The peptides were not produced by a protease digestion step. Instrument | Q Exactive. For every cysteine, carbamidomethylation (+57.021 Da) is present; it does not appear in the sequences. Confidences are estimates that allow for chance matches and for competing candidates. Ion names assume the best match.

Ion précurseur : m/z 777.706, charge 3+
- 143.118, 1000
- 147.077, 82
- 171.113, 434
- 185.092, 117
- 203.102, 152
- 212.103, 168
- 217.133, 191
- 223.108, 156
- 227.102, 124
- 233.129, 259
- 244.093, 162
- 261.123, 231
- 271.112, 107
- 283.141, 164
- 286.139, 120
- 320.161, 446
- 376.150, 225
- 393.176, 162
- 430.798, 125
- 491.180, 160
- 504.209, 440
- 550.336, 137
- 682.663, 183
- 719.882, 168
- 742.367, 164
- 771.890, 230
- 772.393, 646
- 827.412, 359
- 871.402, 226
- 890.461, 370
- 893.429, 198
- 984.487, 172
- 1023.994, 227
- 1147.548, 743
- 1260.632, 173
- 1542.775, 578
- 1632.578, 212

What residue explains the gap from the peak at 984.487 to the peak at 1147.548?
A residue mass of 163.063, that of tyrosine (Y), matches the observed gap of 163.061.

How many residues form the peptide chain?
20 residues in total.

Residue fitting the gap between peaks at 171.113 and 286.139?
Observed 115.026, residue mass 115.027, matched to aspartate (D).

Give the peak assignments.
223.108	y2
320.161	y3
742.367	y6
871.402	y7
984.487	y8
1147.548	y9
1260.632	y10
1542.775	y13
771.890	y13++
893.429	y15++
682.663	y17+++
171.113	b2
286.139	b3
827.412	y14-NH3++
143.118	a2
212.103	int. PN
227.102	int. EP
233.129	int. PY-CO
244.093	int. DQ
261.123	int. PY
283.141	int. PNA
376.150	int. DPY
491.180	int. DPYD
504.209	int. PYDQ

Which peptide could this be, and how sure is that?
{"GIDPYDQPNAIYIERHEPFG": 0.99}